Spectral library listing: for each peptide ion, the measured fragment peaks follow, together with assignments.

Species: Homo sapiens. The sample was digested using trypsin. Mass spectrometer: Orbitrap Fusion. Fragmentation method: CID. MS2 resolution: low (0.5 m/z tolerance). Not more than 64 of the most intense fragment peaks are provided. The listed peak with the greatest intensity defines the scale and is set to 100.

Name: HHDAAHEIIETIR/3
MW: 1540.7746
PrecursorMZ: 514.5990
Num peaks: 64
274.99 14
321.27 17
335.48 56 b6++
385.69 18
399.86 100 b7++
413.61 17
416.82 19
431.77 14
442.60 46
452.06 15
456.53 33 b8++
466.99 15
469.27 73 y12+++
498.42 20
503.57 25
508.85 71 precursor-H2O+++
509.79 43
511.02 21
518.37 30 y4
519.29 14
526.22 14
529.70 15
532.24 33 b5
533.31 19
537.41 18
538.42 17
553.99 14
569.63 15
576.80 14
577.80 19
595.85 29
606.51 17
610.01 14
618.78 18
621.52 21
631.47 62 y5
632.42 42
633.50 15
634.65 47 y11++
635.60 17
643.43 21
644.48 14
651.26 16 b6-H2O
656.66 15
657.74 14
661.49 17
669.39 15 b6
670.21 14
670.88 15
671.72 14
672.69 15
678.32 15
692.95 15
702.79 30
703.66 60
707.93 30
708.82 23
720.80 26
729.81 14
744.49 62 y6
745.44 35 y6 iso1
873.55 60 y7
874.55 37 y7 iso1
875.50 21
Probability: 0.99

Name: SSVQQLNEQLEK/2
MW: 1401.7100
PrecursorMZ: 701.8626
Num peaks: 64
228.16 28
256.07 51
402.21 37 b4
507.04 20
517.30 24 y4
519.36 27
530.24 26 b5
554.27 23
555.26 20
556.61 90
560.27 26
565.58 60 y9++
598.49 26
603.54 36
604.58 27
606.24 27
607.09 20
613.99 26
615.47 51
628.54 18
630.60 24
637.52 19
644.39 23
646.42 25 y5
648.39 32
649.64 24
650.44 33
652.70 34
653.80 24
668.36 27
669.56 25
673.22 38
683.53 21
684.41 41
685.28 34
686.36 30
692.55 37
693.59 56
704.47 18
719.37 58
760.48 77 y6
761.42 59
832.50 20
873.53 80 y7
874.50 70
875.41 20
887.47 24
889.48 30
890.59 21
928.47 20
946.45 30
984.52 28
985.55 32
1001.63 100 y8
1002.57 95
1003.60 68
1004.56 22
1062.73 43
1112.63 32
1113.62 40
1129.68 63 y9
1130.63 66
1132.64 19
1176.64 21
Probability: 0.99